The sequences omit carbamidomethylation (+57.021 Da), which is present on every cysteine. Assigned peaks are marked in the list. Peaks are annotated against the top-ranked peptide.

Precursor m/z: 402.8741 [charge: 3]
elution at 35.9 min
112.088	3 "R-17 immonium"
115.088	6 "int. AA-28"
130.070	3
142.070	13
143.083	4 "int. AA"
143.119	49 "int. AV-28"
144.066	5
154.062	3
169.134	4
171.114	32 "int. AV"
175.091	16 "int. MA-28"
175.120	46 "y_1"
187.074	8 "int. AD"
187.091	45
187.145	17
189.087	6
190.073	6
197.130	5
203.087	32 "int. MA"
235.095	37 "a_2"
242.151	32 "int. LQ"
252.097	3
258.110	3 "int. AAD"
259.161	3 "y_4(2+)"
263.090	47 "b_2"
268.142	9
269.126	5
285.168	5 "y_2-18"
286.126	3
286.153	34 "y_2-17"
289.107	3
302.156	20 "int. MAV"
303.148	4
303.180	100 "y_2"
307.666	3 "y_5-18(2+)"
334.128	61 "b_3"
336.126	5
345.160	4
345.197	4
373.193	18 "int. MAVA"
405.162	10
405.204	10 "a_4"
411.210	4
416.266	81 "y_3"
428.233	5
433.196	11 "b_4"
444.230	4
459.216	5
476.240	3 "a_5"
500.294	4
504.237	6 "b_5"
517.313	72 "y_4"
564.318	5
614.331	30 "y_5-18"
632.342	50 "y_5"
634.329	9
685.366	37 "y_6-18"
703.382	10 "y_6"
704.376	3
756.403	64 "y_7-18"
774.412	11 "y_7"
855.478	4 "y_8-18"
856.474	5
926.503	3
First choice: MMAVAADTLQR
How sure: 99%
Modifications: none
Formula: C49H87N15O16S2
Calculated mass: 1205.5897 Da
Cleavages seen: 9 of 10
Taxon: Homo sapiens
Measured neutral mass: 1205.600 Da
Stretches of unproven order: none

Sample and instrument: The sample material stems from Homo sapiens. Digestion was done with trypsin. The data were collected using HCD fragmentation.